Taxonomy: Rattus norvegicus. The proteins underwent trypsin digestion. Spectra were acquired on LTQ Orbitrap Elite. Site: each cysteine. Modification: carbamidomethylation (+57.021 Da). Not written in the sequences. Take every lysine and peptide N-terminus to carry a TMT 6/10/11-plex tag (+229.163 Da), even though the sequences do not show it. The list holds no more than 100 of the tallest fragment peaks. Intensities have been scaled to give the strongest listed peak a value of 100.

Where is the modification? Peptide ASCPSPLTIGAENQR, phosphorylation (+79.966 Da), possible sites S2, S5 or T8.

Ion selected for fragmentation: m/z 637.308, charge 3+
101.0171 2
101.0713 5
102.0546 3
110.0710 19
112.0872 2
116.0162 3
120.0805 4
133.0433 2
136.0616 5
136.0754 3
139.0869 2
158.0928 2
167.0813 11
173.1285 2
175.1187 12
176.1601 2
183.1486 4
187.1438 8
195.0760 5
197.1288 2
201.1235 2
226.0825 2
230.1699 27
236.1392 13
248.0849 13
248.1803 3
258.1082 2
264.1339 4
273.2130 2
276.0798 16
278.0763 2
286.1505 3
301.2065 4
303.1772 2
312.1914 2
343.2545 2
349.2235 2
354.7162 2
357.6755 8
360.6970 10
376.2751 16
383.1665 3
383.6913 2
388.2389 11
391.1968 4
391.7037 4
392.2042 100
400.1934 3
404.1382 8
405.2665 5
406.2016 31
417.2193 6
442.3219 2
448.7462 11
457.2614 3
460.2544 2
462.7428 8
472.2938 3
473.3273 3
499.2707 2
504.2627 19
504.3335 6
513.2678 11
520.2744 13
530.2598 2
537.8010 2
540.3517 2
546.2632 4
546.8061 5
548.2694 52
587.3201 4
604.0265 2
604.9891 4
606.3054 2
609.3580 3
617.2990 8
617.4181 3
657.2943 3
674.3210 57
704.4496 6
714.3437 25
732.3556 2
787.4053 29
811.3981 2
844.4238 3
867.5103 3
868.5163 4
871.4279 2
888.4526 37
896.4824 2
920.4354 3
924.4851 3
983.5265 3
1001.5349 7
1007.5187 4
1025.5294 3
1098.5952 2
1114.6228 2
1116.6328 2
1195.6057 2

S5 is the site: ASCPS[Phospho]PLTIGAENQR. A modification at S5 accounts for b2 at 388.2389 and b3 at 548.2694, whereas one at S2 does not. The assignment to S5 agrees with y8 at 888.4526, y9 at 1001.5349 and y10 at 1098.5952, while the assignment to T8 does not.

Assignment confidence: confident
Annotation: 175.1187 (y1) | 303.1772 (y2) | 417.2193 (y3) | 546.2632 (y4) | 617.2990 (y5) | 674.3210 (y6) | 787.4053 (y7) | 888.4526 (y8) | 1001.5349 (y9) | 1098.5952 (y10) | 301.2065 (b1) | 388.2389 (b2) | 548.2694 (b3) | 158.0928 (y1-NH3) | 286.1505 (y2-NH3) | 400.1934 (y3-NH3) | 657.2943 (y6-NH3) | 871.4279 (y8-NH3) | 983.5265 (y9-H2O) | 530.2598 (b3-H2O) | 714.3437 (b5-H3PO4) | 811.3981 (b6-H3PO4) | 924.4851 (b7-H3PO4) | 1025.5294 (b8-H3PO4) | 273.2130 (a1) | 520.2744 (a3) | 258.1082 (internal GAE) | 312.1914 (internal PLT) | 101.0713 (imm Q) | 102.0546 (imm E) | 112.0872 (imm R-NH3) | 133.0433 (imm C(cam)) | 230.1699 (cleaved tag)